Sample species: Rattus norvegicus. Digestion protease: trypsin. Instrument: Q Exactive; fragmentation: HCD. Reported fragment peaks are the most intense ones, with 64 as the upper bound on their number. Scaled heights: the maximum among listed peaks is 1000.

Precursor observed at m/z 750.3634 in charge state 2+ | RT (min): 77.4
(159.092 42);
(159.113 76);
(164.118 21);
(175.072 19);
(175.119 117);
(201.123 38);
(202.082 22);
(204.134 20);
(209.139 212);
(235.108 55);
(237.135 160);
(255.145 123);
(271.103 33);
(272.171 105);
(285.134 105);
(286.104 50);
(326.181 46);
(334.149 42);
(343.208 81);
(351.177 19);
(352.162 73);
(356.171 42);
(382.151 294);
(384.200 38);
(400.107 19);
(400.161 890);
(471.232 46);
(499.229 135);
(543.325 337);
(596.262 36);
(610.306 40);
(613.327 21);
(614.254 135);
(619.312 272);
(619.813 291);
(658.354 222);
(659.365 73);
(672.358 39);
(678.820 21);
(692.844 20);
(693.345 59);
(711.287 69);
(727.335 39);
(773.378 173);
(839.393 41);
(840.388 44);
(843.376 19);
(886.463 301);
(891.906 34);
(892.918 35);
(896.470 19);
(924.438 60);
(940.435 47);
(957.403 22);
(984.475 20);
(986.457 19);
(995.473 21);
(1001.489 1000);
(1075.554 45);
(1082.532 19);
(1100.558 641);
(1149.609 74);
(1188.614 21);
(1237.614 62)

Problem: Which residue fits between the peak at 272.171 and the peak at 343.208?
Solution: Delta = 71.037; match: alanine (A) (residue mass 71.037).

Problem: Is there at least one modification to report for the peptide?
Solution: Negative.

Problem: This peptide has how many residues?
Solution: Peptide length = 13 residues.

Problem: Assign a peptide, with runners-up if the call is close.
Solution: DFHVDLDDTVAPR (confidence 99%)

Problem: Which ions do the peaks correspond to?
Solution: 175.119 (y1) | 201.123 (internal TV) | 209.139 (internal HV-CO) | 235.108 (a2) | 237.135 (internal HV) | 255.145 (y2-NH3) | 272.171 (y2) | 285.134 (internal FH) | 326.181 (y3-NH3) | 343.208 (y3) | 352.162 (internal HVD) | 382.151 (b3-H2O) | 384.200 (internal FHV) | 400.161 (b3) | 471.232 (a4) | 499.229 (b4) | 543.325 (y5) | 610.306 (y11-H2O^2+) | 614.254 (b5) | 619.312 (y11^2+) | 619.813 (y11^2+ iso1) | 658.354 (y6) | 692.844 (y12^2+) | 727.335 (b6) | 773.378 (y7) | 886.463 (y8) | 957.403 (b8) | 1001.489 (y9) | 1100.558 (y10) | 1237.614 (y11)

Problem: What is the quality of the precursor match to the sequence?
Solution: The error is +4.7 ppm relative to the theoretical m/z of 750.3599.

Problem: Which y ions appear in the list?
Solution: y1, y2, y3, y5, y6, y7, y8, y9, y10, y11 and y12.